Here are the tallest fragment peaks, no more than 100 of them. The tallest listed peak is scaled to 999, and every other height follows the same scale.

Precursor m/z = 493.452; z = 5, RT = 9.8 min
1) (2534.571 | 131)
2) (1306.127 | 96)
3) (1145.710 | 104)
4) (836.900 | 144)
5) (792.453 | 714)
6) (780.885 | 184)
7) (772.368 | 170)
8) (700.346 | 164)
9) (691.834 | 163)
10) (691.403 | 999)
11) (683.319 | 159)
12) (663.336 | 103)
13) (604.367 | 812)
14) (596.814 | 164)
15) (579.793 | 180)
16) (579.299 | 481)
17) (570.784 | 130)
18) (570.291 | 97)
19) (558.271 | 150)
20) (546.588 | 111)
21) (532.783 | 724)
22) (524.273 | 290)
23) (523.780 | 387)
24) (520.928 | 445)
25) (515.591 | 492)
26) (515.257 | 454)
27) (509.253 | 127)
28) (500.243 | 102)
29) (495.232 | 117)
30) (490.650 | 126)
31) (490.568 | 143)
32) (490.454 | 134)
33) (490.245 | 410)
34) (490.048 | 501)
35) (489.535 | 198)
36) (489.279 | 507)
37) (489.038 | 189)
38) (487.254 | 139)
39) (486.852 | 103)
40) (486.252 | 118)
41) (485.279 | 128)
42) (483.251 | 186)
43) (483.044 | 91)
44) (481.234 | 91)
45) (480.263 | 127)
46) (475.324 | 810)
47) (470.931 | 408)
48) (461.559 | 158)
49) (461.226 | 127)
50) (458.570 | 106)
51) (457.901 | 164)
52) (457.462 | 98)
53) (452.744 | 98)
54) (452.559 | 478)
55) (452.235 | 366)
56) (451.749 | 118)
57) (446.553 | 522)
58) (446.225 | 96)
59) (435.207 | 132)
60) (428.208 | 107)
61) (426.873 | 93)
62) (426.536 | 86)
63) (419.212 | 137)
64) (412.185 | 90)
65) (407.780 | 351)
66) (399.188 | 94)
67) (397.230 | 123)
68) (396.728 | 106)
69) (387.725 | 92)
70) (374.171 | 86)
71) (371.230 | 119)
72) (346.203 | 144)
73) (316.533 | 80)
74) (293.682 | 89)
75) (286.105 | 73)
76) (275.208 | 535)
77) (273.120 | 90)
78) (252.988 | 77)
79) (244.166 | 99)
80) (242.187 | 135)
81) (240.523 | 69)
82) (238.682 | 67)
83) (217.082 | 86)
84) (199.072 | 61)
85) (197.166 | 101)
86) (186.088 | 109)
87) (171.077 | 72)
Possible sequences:
1. KIEGKDEKNDNGASGQTSESIKK, very strong
PTMs: none
Elemental formula: C100H171N31O41
Calculated mass: 2462.2249 Da
Share of listed intensity explained: 53%
Bonds covered: 11 of 22
From protein: SAFB-like transcription modulator (SLTM, Q9NWH9)
Residues: 520-542
Organism: Homo sapiens
Neutral mass: 2462.224 Da
What each peak is: internal GQ = 186.088, internal SE-H2O = 199.072, internal SE = 217.082, b2+ = 242.187, internal SGQ = 273.120, y2+ = 275.208, y5-H2O++ = 293.682, y6++ = 346.203, b3+ = 371.230, internal SGQT = 374.171, y7-H2O++ = 387.725, y7++ = 396.728, y8-H2O++ = 451.749, y4+ = 475.324, y9-H2O++ = 480.263, prec-NH3^5 = 490.048, prec-NH3^5 isotope = 490.245, b15+++ = 515.257, b15+++ isotope = 515.591, y10-H2O++ = 523.780, y10-NH3++ = 524.273, y10++ = 532.783, b10-H2O++ = 570.291, b10-NH3++ = 570.784, b10++ = 579.299, y12++ = 596.814, y5+ = 604.367, y6+ = 691.403, b13-NH3++ = 691.834, b13++ = 700.346, b15++ = 772.368, y7+ = 792.453

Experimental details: Sample: Homo sapiens. Experimental condition: treatment: SP1 motif DNA; method: label-free; reduction/alkylation: TCEP and MMTS. The digesting enzyme was trypsin. Fragmentation: HCD.